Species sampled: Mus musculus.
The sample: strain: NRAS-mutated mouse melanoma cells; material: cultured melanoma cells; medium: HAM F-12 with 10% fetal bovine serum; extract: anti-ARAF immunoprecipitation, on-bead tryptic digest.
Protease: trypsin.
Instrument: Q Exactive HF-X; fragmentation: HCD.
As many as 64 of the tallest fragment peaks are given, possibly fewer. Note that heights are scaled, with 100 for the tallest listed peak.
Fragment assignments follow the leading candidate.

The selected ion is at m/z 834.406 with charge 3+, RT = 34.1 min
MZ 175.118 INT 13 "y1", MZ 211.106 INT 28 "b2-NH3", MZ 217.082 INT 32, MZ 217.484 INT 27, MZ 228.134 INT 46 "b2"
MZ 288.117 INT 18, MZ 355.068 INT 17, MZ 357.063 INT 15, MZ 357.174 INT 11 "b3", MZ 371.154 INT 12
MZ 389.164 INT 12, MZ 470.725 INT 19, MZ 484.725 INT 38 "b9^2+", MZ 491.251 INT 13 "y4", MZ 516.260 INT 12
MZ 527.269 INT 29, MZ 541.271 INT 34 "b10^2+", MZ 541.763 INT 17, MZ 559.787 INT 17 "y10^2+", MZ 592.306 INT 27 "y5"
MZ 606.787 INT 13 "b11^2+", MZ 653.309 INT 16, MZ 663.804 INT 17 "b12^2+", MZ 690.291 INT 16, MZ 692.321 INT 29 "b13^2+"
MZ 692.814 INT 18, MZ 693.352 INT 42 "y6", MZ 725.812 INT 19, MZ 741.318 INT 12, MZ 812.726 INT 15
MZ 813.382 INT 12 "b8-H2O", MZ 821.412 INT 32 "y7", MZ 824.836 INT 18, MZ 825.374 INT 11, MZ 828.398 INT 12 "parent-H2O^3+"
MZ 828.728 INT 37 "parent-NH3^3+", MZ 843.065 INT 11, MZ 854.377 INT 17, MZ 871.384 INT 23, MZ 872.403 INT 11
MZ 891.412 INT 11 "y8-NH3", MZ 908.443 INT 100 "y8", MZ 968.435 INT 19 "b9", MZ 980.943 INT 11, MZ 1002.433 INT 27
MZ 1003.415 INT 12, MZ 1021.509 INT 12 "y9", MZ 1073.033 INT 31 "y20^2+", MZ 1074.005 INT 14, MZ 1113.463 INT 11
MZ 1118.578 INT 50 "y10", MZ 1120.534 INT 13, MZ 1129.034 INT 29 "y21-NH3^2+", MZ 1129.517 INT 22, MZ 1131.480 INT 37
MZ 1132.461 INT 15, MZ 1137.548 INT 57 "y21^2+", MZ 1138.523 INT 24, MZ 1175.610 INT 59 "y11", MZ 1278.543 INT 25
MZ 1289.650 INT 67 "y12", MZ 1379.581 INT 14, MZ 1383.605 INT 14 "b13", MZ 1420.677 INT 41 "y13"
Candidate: VQEGKDSSHLMNGPISQTTSQTR (99%)
Modified residues: none | Elemental formula: C101H169N33O39S | Calculated mass: 2500.1976 Da | Backbone bonds with an ion: 14 of 22 | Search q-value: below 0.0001 | From protein: La-related protein 4B (Larp4b, Q6A0A2) | Protein positions: 18-40
Likely also present: SEATFEMSMHHTMK, charge 2, m/z 833.86; its peaks: 217.082 -> b2, 288.117 -> b3, 389.164 -> b4, 516.260 -> y4, 1002.433 -> y8, 1131.480 -> y9, 1278.543 -> y10, 1379.581 -> y11